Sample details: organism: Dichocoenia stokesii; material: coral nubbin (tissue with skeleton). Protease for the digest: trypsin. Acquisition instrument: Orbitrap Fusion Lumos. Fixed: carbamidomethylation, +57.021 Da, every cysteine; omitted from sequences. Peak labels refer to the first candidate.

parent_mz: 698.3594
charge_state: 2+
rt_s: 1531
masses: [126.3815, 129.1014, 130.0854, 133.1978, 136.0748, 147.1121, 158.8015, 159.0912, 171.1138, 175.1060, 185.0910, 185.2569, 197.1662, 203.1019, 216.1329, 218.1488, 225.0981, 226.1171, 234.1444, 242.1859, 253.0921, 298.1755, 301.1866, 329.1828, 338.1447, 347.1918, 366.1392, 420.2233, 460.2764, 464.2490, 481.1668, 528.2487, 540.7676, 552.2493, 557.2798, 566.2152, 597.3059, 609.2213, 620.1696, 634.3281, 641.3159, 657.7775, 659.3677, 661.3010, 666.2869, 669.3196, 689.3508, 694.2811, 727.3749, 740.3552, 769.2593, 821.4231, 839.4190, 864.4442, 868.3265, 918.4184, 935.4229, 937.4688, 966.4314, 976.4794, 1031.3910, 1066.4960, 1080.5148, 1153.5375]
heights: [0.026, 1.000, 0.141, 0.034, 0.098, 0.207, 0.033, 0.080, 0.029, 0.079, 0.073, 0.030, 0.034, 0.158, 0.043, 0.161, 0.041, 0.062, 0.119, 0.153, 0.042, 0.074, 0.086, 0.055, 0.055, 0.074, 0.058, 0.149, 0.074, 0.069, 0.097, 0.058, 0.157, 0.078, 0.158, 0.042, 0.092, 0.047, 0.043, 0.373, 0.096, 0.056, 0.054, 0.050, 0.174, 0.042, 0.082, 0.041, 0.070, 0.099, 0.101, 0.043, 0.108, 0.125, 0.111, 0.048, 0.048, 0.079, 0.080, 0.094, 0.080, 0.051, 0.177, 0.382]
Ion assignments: 129.1014 (y1-H2O); 130.0854 (y1-NH3); 147.1121 (y1); 159.0912 (immonium W); 175.1060 (a2); 185.0910 (b2-H2O); 203.1019 (b2); 216.1329 (y2-H2O); 234.1444 (y2); 298.1755 (b3-H2O); 338.1447 (internal-EHA); 420.2233 (y3); 540.7676 (y9^2); 557.2798 (y4); 597.3059 (y10^2); 669.3196 (b6); 689.3508 (p-H2O^2); 740.3552 (b7); 821.4231 (b8-H2O); 839.4190 (b8); 864.4442 (y7); 976.4794 (b9); 1080.5148 (y9)
Possible sequences:
1) TTISEHAVHWSK, fairly confident
Modifications: none; Calculated monoisotopic mass: 1394.6943 Da; Precursor mass error: +7.1 ppm; Matched intensity: 50%; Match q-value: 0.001; Neutral mass: 1394.704 Da; Stretches of unproven order: S4-E5